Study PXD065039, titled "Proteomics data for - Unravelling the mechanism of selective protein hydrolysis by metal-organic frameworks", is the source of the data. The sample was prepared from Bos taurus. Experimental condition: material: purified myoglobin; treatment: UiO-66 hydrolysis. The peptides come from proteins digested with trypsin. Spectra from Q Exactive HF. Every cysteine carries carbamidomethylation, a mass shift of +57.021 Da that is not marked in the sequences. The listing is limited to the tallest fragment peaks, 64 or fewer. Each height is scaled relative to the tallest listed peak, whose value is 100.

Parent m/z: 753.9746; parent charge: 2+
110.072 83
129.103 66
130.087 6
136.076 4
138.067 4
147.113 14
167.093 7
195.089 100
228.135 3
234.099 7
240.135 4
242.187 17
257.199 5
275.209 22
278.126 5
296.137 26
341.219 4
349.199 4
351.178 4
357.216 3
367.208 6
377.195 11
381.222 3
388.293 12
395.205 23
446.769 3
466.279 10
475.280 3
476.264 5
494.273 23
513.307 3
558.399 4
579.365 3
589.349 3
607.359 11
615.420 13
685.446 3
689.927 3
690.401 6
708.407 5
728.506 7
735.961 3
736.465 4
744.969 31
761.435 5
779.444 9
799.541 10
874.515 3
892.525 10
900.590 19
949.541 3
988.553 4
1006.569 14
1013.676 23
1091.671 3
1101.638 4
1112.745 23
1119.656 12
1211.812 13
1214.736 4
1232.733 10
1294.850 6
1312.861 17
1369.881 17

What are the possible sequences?
HGTVVLTALGGILKK
Assignment confidence: 0.99
Alternatives: none

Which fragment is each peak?
147.113 is y1 | 275.209 is y2 | 388.293 is y3 | 558.399 is y5 | 615.420 is y6 | 728.506 is y7 | 799.541 is y8 | 900.590 is y9 | 1013.676 is y10 | 1112.745 is y11 | 1211.812 is y12 | 1312.861 is y13 | 1369.881 is y14 | 685.446 is y14 2+ | 195.089 is b2 | 296.137 is b3 | 395.205 is b4 | 494.273 is b5 | 607.359 is b6 | 708.407 is b7 | 779.444 is b8 | 892.525 is b9 | 446.769 is b9 2+ | 949.541 is b10 | 475.280 is b10 2+ | 1006.569 is b11 | 1119.656 is b12 | 1232.733 is b13 | 129.103 is y1-H2O | 130.087 is y1-NH3 | 257.199 is y2-H2O | 1294.850 is y13-H2O | 278.126 is b3-H2O | 377.195 is b4-H2O | 476.264 is b5-H2O | 589.349 is b6-H2O | 690.401 is b7-H2O | 761.435 is b8-H2O | 381.222 is b8-H2O 2+ | 874.515 is b9-H2O | 988.553 is b11-H2O | 1101.638 is b12-H2O | 1214.736 is b13-H2O | 167.093 is a2 | 367.208 is a4 | 466.279 is a5 | 579.365 is a6 | 744.969 is p-H2O 2+ | 228.135 is int. LGG | 242.187 is int. LK | 341.219 is int. LGGI | 357.216 is int. GTVV | 110.072 is imm H

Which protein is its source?
Myoglobin (MB, P68082, Equus caballus), residues 65 to 79.